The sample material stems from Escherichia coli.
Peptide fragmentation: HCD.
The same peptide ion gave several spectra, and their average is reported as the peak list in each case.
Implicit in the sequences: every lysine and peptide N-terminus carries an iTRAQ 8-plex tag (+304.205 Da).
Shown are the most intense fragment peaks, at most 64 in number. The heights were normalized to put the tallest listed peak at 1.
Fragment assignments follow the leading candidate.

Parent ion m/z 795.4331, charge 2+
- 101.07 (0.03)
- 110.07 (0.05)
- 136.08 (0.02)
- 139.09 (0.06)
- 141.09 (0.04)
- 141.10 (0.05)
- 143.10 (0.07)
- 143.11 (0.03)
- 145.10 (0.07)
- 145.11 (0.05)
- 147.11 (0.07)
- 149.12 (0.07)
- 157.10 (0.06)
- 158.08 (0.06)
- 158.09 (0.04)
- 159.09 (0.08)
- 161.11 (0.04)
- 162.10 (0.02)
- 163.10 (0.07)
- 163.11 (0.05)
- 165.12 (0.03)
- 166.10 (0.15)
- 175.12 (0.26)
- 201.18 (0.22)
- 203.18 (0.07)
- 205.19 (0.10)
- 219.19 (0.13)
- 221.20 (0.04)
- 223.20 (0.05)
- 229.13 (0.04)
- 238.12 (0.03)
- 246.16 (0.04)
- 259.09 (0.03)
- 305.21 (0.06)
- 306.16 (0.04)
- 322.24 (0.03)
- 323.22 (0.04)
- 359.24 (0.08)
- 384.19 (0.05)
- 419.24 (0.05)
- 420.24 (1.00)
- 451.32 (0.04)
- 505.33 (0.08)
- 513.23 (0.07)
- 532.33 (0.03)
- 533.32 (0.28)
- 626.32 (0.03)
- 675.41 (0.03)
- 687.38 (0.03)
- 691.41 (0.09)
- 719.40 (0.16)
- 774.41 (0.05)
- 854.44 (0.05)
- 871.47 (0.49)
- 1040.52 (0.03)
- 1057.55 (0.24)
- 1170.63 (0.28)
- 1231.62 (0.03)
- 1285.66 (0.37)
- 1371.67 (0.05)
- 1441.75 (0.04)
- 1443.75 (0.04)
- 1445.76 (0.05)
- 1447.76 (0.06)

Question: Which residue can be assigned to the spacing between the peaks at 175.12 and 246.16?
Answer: Subtraction gives 71.04, which matches the residue mass of alanine (A) (71.04).

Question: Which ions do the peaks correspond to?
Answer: imm. Q at 101.07, y1-NH3 at 158.09, imm. W at 159.09, y1 at 175.12, y2-NH3 at 229.13, y2 at 246.16, intact tag at 305.21, y3 at 359.24, internal-PSAQ at 384.19, b1 at 420.24, a2 at 505.33, internal-PSAQE at 513.23, b2 at 533.32, internal-PSAQEI at 626.32, y6 at 687.38, a3 at 691.41, b3 at 719.40, y7 at 774.41, y8-NH3 at 854.44, y8 at 871.47, y9-NH3 at 1040.52, y9 at 1057.55, y10 at 1170.63, b8 at 1231.62

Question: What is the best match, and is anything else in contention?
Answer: DIWPSAQEIAR (0.99)